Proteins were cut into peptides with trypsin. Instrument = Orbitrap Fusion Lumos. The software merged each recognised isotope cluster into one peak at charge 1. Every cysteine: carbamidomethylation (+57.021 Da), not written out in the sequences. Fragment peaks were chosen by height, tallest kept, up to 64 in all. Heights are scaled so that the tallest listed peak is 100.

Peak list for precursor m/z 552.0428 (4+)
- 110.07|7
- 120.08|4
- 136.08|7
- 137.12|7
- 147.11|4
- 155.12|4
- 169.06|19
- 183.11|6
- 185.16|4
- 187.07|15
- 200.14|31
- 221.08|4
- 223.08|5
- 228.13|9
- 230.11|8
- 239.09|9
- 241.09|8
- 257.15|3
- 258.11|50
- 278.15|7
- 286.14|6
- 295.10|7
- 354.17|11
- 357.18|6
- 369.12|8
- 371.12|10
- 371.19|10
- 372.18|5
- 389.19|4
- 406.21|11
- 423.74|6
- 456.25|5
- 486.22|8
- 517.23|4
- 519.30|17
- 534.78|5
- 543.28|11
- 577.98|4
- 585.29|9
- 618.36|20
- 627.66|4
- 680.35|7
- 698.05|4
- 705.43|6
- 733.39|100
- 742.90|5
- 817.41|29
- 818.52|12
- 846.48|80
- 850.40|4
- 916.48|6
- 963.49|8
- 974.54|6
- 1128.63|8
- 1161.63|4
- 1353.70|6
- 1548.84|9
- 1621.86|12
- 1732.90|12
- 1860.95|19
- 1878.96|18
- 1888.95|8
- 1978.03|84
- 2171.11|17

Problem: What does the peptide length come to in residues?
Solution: 18 residues.

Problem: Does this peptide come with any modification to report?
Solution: Yes. Present: a heavy SILAC label on K18.

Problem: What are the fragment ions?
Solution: 110.07 (imm. H), 120.08 (imm. F), 136.08 (imm. Y), 137.12 (y1-H2O), 200.14 (a2), 228.13 (b2), 357.18 (VEQ internal), 456.25 (b4), 680.35 (y5), 742.90 (y12++), 817.41 (y6), 916.48 (y7), 1128.63 (y9), 1353.70 (y11-H2O), 1621.86 (y13), 1732.90 (y14-NH3), 1860.95 (y15-H2O), 1878.96 (y15), 1978.03 (y16)

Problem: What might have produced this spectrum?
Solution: NLVEQHIQDIVVHYTFNK[Label:13C(6)15N(2)]
ID confidence: very strong

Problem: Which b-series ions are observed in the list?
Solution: b2 and b4.